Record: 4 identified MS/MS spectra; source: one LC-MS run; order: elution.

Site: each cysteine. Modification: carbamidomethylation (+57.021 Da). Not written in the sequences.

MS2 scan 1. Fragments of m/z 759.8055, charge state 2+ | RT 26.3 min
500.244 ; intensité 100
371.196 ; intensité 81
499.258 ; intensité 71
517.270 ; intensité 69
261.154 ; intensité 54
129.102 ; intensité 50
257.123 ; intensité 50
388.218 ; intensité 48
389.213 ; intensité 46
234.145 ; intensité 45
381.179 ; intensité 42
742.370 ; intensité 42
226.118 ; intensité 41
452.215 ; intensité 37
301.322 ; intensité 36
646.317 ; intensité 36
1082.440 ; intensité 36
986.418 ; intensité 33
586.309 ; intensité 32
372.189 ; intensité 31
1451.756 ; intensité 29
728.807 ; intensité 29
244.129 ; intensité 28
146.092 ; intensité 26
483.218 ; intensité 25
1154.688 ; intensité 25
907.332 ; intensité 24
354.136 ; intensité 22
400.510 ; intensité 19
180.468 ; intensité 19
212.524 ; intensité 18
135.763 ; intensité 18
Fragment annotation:
234.145,y2 +SK
381.179,y3 +M(+15.99)
452.215,y4 +A
986.418,y8
244.129,b3 +AAT
129.102,y1-H2O
388.218,y4-CH4SO
1082.440,y9-CH4SO
226.118,b3-H2O
Likeliest peptide: AATECM(+15.99)CNLAM(+15.99)SK (very likely)
Mods: oxidation on M6 and oxidation on M11
Chemical formula: C57H99N17O23S4
Explained intensity: 28%
Protein match: Protein unc-45 homolog A (UNC45A, Q9H3U1)
Protein's organism: Homo sapiens

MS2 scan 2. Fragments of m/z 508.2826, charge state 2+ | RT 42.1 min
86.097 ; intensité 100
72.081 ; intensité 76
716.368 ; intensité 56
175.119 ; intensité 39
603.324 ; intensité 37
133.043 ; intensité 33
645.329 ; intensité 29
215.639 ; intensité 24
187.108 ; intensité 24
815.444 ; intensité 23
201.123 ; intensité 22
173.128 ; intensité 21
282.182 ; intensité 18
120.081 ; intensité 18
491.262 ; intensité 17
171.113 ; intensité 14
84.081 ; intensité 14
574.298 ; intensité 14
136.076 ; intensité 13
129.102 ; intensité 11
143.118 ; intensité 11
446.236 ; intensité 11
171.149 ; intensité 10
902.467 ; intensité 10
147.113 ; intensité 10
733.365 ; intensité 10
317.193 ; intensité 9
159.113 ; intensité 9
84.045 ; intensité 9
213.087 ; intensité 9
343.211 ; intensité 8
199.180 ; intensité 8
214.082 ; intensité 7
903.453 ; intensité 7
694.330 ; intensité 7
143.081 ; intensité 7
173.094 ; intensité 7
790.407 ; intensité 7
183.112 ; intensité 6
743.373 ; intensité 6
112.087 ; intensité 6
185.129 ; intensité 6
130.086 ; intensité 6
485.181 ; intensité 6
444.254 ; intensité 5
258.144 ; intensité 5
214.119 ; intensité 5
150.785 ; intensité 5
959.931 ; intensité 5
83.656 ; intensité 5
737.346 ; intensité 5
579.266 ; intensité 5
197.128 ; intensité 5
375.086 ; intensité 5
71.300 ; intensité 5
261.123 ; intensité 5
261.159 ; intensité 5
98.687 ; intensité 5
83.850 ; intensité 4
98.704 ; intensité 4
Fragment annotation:
175.119,y1 +R
317.193,y3 +AA
446.236,y4 +E
574.298,y5 +Q
645.329,y6 +A
716.368,y7 +A
815.444,y8 +V
902.467,y9 +S
201.123,b2 +LS
183.112,b2-H2O
282.182,b3-H2O
173.128,a2
143.081,internal-AA
143.118,internal-VA-CO
159.113,internal-SV-CO
171.113,internal-VA
187.108,internal-SV
258.144,internal-SVA
72.081,imm(V)
84.045,imm(E-H2O)
86.097,imm(L/I)
112.087,imm(R-NH3)
Likeliest peptide: LSVAAQEAAR (very likely)
Mods: none
Chemical formula: C42H74N14O15
Explained intensity: 60%
Protein match: Plectin (PLEC, Q15149)
Protein's organism: Homo sapiens

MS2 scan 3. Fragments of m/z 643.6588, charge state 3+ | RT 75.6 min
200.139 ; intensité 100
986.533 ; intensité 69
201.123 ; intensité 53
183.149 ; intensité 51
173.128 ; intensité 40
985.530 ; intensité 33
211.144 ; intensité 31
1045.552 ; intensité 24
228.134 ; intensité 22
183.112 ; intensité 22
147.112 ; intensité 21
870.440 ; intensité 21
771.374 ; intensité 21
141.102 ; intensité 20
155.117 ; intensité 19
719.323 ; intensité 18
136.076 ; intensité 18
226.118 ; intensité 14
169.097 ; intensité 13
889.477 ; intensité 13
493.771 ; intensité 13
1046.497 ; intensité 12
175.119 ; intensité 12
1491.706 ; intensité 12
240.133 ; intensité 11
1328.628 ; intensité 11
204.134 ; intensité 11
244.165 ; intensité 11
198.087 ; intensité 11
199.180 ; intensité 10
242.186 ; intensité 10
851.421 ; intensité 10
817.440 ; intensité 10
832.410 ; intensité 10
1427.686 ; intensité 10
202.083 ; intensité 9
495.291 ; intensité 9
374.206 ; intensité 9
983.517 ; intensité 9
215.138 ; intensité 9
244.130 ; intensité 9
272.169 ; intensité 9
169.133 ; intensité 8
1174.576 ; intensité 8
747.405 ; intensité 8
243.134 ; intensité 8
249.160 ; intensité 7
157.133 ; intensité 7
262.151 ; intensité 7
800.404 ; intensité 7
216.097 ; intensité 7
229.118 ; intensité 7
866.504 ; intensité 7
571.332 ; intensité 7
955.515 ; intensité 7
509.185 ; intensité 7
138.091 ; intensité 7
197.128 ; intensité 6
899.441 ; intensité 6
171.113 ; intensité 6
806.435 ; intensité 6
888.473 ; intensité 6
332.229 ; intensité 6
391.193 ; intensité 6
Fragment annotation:
147.112,y1 +K
204.134,y2 +G
332.229,y3 +K
495.291,y4 +Y
771.374,y6 +EM(+15.99)
870.440,y7 +V
983.517,y8 +I
1328.628,y11 +SEE
1491.706,y12 +Y
851.421,y14++ +PI
228.134,b2 +NL
806.435,y7-CH4SO
899.441,y15-NH3++
200.139,a2
374.206,internal-PIY
509.185,internal-YSEE
719.323,internal-PIYSEE
136.076,imm(Y)
Likeliest peptide: NLPIYSEEIVEM(+15.99)YKGK (near certain)
Mods: oxidation on M12
Chemical formula: C87H137N19O28S
Explained intensity: 32%
Protein match: Myosin-9 (MYH9, P35579)
Protein's organism: Homo sapiens

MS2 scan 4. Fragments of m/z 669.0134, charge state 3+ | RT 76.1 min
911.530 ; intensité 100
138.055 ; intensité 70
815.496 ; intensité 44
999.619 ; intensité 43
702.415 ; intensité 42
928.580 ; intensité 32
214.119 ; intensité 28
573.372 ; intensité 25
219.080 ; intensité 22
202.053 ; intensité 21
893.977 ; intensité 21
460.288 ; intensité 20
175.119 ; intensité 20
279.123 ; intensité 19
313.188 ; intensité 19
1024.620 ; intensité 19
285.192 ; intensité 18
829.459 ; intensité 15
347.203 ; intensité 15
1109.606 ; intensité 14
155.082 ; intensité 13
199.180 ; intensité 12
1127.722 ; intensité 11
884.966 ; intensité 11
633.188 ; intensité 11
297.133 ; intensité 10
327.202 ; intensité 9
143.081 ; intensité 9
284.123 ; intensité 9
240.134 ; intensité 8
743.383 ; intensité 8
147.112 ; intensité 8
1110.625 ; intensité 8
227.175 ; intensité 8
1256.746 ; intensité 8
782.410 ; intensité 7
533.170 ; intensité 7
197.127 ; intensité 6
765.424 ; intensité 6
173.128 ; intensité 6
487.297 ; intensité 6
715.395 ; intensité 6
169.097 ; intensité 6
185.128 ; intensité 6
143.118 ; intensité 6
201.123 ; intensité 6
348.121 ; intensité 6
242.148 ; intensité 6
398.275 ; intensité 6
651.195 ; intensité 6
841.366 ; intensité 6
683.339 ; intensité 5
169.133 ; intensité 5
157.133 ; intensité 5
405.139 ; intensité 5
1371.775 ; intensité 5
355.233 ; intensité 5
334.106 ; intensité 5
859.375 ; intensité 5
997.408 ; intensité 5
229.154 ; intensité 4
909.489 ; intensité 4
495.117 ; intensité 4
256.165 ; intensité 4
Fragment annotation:
175.119,y1 +R
347.203,y3 +AT
460.288,y4 +L
573.372,y5 +I
702.415,y6 +E
815.496,y7 +I
928.580,y8 +L
999.619,y9 +A
1127.722,y10 +K
1256.746,y11 +E
1371.775,y12 +D
765.424,y14++ +GT
829.459,y16++ +GA
893.977,y17++ +E
219.080,b2 +AM(+15.99)
348.121,b3 +E
405.139,b4 +G
884.966,y17-H2O++
155.082,b2-CH4SO
284.123,b3-CH4SO
334.106,internal-M(+15.99)EG
Likeliest peptide: AM(+15.99)EGAGTDEKALIEILATR (near certain)
Mods: oxidation on M2
Chemical formula: C84H145N23O31S
Explained intensity: 41%
Protein match: Annexin A6 (ANXA6, P08133)
Protein's organism: Homo sapiens

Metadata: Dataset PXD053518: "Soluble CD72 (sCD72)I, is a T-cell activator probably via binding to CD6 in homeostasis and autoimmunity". The sample derives from Homo sapiens. Proteins were cut into peptides with trypsin. Spectra were recorded on Q Exactive HF using HCD fragmentation.